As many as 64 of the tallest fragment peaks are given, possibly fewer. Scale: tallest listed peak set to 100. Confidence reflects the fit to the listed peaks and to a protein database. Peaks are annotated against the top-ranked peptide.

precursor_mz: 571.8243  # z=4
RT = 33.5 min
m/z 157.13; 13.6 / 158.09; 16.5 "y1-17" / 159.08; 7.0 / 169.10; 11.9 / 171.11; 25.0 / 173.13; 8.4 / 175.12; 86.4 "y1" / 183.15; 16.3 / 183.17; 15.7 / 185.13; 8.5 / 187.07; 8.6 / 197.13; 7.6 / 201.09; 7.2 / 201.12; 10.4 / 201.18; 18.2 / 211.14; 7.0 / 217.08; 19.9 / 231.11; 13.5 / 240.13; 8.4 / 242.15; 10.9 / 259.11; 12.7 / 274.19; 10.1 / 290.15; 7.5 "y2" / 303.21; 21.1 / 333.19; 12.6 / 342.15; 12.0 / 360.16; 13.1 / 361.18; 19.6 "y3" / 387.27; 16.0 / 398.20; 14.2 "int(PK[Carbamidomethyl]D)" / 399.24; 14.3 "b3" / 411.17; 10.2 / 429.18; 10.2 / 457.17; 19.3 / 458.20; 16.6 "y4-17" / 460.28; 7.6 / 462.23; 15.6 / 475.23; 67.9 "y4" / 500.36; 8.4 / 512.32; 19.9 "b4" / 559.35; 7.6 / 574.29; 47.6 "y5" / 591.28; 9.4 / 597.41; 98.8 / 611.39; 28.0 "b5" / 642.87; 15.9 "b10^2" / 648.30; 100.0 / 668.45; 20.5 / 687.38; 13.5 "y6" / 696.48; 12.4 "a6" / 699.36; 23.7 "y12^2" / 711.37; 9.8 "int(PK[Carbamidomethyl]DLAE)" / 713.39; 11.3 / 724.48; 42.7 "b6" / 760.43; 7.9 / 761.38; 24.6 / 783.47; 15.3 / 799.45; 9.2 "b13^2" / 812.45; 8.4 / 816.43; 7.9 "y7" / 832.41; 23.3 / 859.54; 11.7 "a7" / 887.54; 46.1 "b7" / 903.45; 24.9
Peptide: RIEIVLYPK[Carbamidomethyl]DLAEIVNADR (low); else RIEIVLYPKD[Carbamidomethyl]LAEIVNADR (very low)
Positional isomers that this scan does not fully resolve.
Precursor neutral mass: 2283.268 Da

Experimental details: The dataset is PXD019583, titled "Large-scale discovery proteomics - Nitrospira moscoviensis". The material is from Nitrospira moscoviensis. Recorded for this sample: strain: M-1; genome: NZ_CP011801.1; material: cells; medium: NOB mineral salts medium with nitrite; setting: membrane bioreactor, steady state; extract: membrane protein fraction (DDM solubilised). Protein digestion was performed with trypsin. The instrument in this experiment was Q Exactive.